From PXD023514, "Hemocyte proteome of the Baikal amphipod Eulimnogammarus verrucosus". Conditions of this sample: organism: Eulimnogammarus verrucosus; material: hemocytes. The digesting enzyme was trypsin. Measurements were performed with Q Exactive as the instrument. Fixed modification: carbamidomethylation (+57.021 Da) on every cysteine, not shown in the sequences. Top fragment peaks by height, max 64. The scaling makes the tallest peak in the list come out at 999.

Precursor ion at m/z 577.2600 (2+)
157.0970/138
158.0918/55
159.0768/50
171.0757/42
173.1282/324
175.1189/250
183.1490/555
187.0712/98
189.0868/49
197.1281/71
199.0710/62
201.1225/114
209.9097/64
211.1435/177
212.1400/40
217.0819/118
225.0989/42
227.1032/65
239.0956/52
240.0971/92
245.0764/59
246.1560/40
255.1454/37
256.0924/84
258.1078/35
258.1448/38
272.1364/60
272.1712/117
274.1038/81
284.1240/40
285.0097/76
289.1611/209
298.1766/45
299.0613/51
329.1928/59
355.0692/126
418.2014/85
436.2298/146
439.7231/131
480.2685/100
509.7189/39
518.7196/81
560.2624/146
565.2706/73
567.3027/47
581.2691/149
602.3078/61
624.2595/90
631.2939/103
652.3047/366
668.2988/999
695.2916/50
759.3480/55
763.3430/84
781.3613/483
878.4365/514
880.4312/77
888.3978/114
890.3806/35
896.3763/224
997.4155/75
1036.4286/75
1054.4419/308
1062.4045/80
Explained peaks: b2 = 157.0970, y1-NH3 = 158.0918, y1 = 175.1189, GTD-H2O internal = 256.0924, b3 = 258.1448, y2-NH3 = 272.1364, GTD internal = 274.1038, y2 = 289.1611, y3 = 436.2298, y9-H2O(2+) = 518.7196, y4 = 565.2706, y5 = 652.3047, y6-H2O = 763.3430, y7 = 896.3763, y8 = 997.4155, y9-H2O = 1036.4286, y9 = 1054.4419
Likeliest peptide: VGTDESEFNR, 0.99
Modifications: none | Calculated mass: 1152.5047 Da | Precursor error: +0.6 ppm | Backbone bonds with an ion: 8 of 9 | Measured neutral mass: 1152.505 Da | Order not fixed by the main ion series: D4-E5